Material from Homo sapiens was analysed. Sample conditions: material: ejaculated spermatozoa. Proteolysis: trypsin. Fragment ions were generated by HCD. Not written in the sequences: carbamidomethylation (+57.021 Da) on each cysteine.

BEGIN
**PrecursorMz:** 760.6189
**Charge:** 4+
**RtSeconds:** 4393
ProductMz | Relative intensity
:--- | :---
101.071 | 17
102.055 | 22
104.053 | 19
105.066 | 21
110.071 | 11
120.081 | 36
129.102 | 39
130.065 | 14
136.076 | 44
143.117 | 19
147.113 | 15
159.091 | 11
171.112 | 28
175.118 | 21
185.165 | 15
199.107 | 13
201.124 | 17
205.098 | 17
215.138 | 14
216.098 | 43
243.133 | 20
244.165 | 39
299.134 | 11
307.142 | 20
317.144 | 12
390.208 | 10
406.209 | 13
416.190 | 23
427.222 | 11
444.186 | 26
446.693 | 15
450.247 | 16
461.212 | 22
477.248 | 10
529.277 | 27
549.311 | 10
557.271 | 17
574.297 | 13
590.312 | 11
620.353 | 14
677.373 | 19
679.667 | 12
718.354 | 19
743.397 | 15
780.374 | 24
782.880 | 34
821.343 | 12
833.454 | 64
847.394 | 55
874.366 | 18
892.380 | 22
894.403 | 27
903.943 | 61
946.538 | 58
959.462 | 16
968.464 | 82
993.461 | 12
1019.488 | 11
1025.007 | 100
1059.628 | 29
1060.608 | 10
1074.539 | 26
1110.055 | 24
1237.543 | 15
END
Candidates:
* SQTMSSAQAVLELEEQERELCAVFQR | confident
Mods: only the fixed ones | Chemical formula: C126H207N37O46S2 | Calculated mass: 3038.4437 Da | Error: +0.9 ppm | Explained intensity: 52% | Backbone bonds with an ion: 15 of 25 | Observed mass: 3038.446 Da | Order not shown by the fragments: S1-Q2, M4-Q8, Q16-L20, F24-Q25
Interpreted peaks: immonium Q 101.071 | immonium E 102.055 | immonium M 104.053 | immonium F 120.081 | internal-AV-CO 143.117 | internal-AV 171.112 | y1 175.118 | internal-LE-CO 215.138 | b2 216.098 | internal-LE 243.133 | b3-H2O 299.134 | b3 317.144 | y3 450.247 | y4 549.311 | y5 620.353 | y11++ 718.354 | y6 780.374 | y12++ 782.880 | b8 821.343 | y13++ 847.394 | b9-H2O 874.366 | b9 892.380 | y14++ 903.943 | y15-H2O++ 959.462 | y15++ 968.464 | y16++ 1025.007 | y17++ 1074.539 | y18++ 1110.055